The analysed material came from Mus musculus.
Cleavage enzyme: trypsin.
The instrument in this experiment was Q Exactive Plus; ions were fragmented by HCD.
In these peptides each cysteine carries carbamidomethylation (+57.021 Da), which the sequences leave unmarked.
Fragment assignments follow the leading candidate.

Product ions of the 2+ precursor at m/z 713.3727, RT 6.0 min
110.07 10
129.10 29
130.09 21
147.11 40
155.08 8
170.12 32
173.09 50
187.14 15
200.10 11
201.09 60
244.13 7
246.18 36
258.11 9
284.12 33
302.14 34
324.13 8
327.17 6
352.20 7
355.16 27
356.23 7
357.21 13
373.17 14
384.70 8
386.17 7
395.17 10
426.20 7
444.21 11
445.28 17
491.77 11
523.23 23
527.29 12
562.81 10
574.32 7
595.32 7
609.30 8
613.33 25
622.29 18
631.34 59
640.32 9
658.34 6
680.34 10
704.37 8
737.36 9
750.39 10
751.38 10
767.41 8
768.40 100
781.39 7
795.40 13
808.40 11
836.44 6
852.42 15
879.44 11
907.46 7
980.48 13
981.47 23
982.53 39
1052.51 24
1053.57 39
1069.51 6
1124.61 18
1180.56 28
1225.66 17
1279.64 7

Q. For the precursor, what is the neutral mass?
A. The calculation (m/z − 1.00728) × 2 returns 1424.731 Da.

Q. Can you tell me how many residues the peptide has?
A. Residues: 13.

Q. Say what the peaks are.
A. 147.11 y1 +K, 246.18 y2 +V, 445.28 y4 +AQ, 574.32 y5 +E, 631.34 y6 +G, 768.40 y7 +H, 384.70 y7^2+, 982.53 y8 +K[hydroxyisobutyryl], 491.77 y8^2+, 1053.57 y9 +A, 527.29 y9^2+, 1124.61 y10 +A, 562.81 y10^2+, 1225.66 y11 +T, 613.33 y11^2+, 201.09 b2 +AE, 302.14 b3 +T, 373.17 b4 +A, 444.21 b5 +A, 658.34 b6 +K[hydroxyisobutyryl], 795.40 b7 +H, 852.42 b8 +G, 981.47 b9 +E, 1052.51 b10 +A, 1180.56 b11 +Q, 1279.64 b12 +V, 640.32 b12^2+, 129.10 y1-H2O, 130.09 y1-NH3, 356.23 y3-H2O, 357.21 y3-NH3, 750.39 y7-H2O, 284.12 b3-H2O, 355.16 b4-H2O, 426.20 b5-H2O, 173.09 a2, 767.41 a7, 704.37 parent-H2O^2+, 200.10 internal-AQ, 244.13 internal-TAA, 258.11 internal-GEA, 324.13 internal-HGE, 352.20 internal-K[hydroxyisobutyryl]H, 386.17 internal-GEAQ, 395.17 internal-HGEA, 110.07 Imm-H

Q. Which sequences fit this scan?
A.
* AETAAK[hydroxyisobutyryl]HGEAQVK, very likely

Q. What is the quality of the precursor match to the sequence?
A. Theoretical m/z 713.3703; mass error +3.4 ppm.